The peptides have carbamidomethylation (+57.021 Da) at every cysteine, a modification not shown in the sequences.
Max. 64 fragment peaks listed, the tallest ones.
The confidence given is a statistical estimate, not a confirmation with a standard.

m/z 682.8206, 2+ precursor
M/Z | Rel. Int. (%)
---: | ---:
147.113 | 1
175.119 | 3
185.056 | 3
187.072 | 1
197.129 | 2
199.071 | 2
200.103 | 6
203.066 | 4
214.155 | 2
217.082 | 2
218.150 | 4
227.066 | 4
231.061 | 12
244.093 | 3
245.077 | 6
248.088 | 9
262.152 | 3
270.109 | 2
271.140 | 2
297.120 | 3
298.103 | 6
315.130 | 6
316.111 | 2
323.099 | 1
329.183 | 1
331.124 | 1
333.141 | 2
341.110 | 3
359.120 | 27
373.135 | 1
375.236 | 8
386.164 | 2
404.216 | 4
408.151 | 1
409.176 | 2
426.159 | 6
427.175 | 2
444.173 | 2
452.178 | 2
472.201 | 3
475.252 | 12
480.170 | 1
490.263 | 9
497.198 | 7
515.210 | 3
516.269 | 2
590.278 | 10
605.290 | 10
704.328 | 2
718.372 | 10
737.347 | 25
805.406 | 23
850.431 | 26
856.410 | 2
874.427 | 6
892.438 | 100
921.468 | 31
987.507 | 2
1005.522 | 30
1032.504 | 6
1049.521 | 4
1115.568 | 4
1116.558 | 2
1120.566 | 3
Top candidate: EDAQALFDAGEAK, near certain
Precursor error: +0.8 ppm; Share of listed intensity explained: 37%; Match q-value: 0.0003; Species: Trichoplusia ni; Order not fixed by the main ion series: E1-D2, G10-E11
Fragment assignments:
- y9, 921.468
- y8, 850.431
- y7, 737.347
- y5, 475.252
- y6, 590.278
- b5-H2O, 497.198
- b2, 245.077
- y10-NH3, 1032.504
- b4-H2O, 426.159
- b3-H2O, 298.103
- int. DAQ, 315.130
- y4, 404.216
- y10, 1049.521
- y2, 218.150
- b2-H2O, 227.066
- y11, 1120.566
- b5, 515.210
- int. DAG, 244.093
- b3, 316.111
- int. AQA, 271.140
- b4, 444.173
- a2, 217.082
- y3-H2O, 329.183
- int. DAGE, 373.135
- y1, 147.113

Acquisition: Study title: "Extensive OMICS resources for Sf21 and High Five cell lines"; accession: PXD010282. Organisms in this study: Spodoptera frugiperda and Trichoplusia ni. Sample conditions: strain: High Five; material: cells; extract: tryptic peptides, high pH reversed-phase prefractionated; method: MaxQuant Andromeda peak list, HCD FTMS. Digestion of the proteins employed trypsin. Fragment peaks have been charge-reduced to 1+ wherever their charge could be determined.